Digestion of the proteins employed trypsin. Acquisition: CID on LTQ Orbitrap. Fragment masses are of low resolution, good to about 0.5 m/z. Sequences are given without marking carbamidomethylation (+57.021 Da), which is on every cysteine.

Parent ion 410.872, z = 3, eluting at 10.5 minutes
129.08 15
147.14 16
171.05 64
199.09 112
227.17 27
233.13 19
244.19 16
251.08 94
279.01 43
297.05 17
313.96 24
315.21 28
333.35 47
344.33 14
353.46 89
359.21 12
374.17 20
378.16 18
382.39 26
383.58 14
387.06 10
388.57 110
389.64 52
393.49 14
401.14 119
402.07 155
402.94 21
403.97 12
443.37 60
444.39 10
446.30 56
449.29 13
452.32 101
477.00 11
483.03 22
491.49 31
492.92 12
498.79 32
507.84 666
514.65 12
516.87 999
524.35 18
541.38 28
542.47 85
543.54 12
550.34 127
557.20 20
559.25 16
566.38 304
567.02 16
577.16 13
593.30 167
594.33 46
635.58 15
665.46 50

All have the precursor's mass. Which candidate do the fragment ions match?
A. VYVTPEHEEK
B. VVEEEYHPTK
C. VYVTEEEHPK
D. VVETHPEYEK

Answer: D

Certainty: 95%
Fragment ions: 199.09 -> b2, 333.35 -> y5 2+, 402.07 -> y6 2+, 452.32 -> y7 2+, 507.84 -> y8-H2O 2+, 516.87 -> y8 2+, 550.34 -> y4-H2O, 566.38 -> b5 or y9 2+, 665.46 -> y5